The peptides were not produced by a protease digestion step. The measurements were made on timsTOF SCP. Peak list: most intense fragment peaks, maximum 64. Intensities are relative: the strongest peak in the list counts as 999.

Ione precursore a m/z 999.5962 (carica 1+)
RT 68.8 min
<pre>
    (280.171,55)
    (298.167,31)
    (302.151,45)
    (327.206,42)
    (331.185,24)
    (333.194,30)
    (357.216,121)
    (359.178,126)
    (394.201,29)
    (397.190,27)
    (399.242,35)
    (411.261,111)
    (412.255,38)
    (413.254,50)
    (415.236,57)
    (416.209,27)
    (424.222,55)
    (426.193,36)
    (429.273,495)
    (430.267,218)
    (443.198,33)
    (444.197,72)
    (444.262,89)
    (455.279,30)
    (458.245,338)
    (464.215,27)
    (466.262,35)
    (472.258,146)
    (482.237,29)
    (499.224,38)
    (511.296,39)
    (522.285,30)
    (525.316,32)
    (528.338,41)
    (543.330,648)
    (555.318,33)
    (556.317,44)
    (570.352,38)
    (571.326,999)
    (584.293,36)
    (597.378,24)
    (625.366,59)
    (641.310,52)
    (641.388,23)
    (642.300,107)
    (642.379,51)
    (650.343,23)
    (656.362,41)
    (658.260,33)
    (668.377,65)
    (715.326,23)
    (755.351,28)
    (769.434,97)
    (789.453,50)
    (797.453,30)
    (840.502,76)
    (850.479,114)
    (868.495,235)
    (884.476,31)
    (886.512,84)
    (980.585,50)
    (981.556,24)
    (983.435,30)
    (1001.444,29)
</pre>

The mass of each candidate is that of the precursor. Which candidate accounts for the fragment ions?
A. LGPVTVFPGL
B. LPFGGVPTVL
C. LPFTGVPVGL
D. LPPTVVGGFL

B, LPFGGVPTVL. Count the b and y ions that match: 2 for A, 11 for B, 4 for C and 3 for D.

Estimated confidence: 99%
Explained peaks: {"302.15": "PFG internal", "359.18": "PFGG internal", "411.26": "y4-H2O", "415.24": "b4", "429.27": "y4", "444.26": "a5", "458.25": "PFGGV internal", "472.26": "b5", "528.34": "y5", "543.33": "a6", "571.33": "b6", "642.38": "y7", "668.38": "b7", "769.43": "b8", "789.45": "y8", "840.50": "a9", "850.48": "b9-H2O", "868.50": "b9", "886.51": "y9"}